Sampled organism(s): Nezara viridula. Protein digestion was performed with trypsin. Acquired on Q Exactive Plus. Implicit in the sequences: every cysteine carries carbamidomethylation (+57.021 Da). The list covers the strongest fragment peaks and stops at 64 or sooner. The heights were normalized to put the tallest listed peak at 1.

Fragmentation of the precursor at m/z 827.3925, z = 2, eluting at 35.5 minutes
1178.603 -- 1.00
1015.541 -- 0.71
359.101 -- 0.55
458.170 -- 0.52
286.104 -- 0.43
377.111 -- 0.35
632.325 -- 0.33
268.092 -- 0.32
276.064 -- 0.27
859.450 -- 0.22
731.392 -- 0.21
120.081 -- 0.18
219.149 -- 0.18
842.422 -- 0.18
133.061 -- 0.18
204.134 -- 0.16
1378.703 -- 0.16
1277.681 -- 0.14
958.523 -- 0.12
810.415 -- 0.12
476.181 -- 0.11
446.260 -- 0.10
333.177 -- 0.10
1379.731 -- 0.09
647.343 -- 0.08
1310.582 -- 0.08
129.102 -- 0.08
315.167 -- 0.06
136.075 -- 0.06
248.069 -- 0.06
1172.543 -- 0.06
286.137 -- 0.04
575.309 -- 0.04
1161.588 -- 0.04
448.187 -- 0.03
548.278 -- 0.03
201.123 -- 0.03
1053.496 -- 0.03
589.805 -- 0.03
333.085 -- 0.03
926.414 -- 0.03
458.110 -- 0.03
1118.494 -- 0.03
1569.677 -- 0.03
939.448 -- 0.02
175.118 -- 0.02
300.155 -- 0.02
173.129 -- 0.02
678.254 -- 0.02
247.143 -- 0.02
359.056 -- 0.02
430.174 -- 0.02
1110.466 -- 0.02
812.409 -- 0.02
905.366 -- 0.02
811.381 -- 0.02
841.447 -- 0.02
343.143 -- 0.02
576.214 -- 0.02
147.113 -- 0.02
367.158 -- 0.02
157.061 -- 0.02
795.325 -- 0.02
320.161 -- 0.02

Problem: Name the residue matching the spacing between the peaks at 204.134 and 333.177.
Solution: Peak-to-peak difference 129.043; matches glutamate (E), residue mass 129.043.

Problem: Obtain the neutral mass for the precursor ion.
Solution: Result 1652.770 Da; calc: (m/z − 1.00728) × 2.

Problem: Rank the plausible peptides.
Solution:
- DCTVYGVQVGELEGK, 0.99

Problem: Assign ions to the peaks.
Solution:
y11+ 1178.603
y10+ 1015.541
b3-H2O+ 359.101
b4-H2O+ 458.170
b3+ 377.111
y6+ 632.325
b2+ 276.064
y8+ 859.450
y7+ 731.392
y8-NH3+ 842.422
y2+ 204.134
y12+ 1277.681
y9+ 958.523
b4+ 476.181
y4+ 446.260
y3+ 333.177
y1-H2O+ 129.102
y3-H2O+ 315.167
immonium Y 136.075
a2+ 248.069
y5+ 575.309
y11-NH3+ 1161.588
a4+ 448.187
internal TV 201.123
y11++ 589.805
internal GEL 300.155
internal TV-CO 173.129
b6-H2O+ 678.254
y8-H2O+ 841.447
y1+ 147.113
b7+ 795.325
internal VYG 320.161
Apparently also in the isolation window: FVDGLMIHSGDPCNEYVNSATR, 3+, precursor 828.04. Ions: y1+ 175.118, b2+ 247.143, y5+ 548.278, y6+ 647.343, y8+ 939.448, y9+ 1053.496, b11+ 1172.543, y11+ 1310.582